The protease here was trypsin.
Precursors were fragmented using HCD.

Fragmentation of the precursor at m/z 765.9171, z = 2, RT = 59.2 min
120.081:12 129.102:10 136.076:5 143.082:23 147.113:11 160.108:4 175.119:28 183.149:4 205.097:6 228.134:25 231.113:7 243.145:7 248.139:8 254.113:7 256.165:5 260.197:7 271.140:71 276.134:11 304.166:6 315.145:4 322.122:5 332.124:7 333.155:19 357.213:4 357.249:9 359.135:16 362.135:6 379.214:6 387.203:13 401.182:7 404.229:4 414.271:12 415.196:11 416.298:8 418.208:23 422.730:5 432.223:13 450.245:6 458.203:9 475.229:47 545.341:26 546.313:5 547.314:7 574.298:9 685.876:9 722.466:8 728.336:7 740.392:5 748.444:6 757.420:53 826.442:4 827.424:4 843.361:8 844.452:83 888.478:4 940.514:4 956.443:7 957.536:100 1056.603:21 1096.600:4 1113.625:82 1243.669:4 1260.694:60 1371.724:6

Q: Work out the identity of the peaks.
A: immonium F = 120.081 | b(1) = 143.082 | y(1) = 175.119 | internal FG = 205.097 | a(2) = 243.145 | internal QF-CO = 248.139 | b(2)-NH3 = 254.113 | b(2) = 271.140 | internal QF = 276.134 | internal FGV = 304.166 | internal QFG = 333.155 | internal GVLS = 357.213 | y(6)++ = 379.214 | b(3)-NH3 = 401.182 | y(3) = 416.298 | b(3) = 418.208 | y(7)++ = 422.730 | internal QFGV = 432.223 | b(4)-NH3 = 458.203 | b(4) = 475.229 | y(4) = 545.341 | b(5) = 574.298 | y(12)-H2O++ = 685.876 | y(6)-NH3 = 740.392 | y(6) = 757.420 | y(7)-H2O = 826.442 | y(7)-NH3 = 827.424 | y(7) = 844.452 | y(8)-NH3 = 940.514 | y(8) = 957.536 | y(9) = 1056.603 | y(10)-NH3 = 1096.600 | y(10) = 1113.625 | y(11)-NH3 = 1243.669 | y(11) = 1260.694 | y(12)-NH3 = 1371.724

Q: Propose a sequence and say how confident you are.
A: {"(+43.01)-VQFGVLSPDELKR": "99%"}

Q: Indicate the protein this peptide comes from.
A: DNA-directed RNA polymerase II subunit RPB1 (POLR2A, P24928), residues 21 to 33.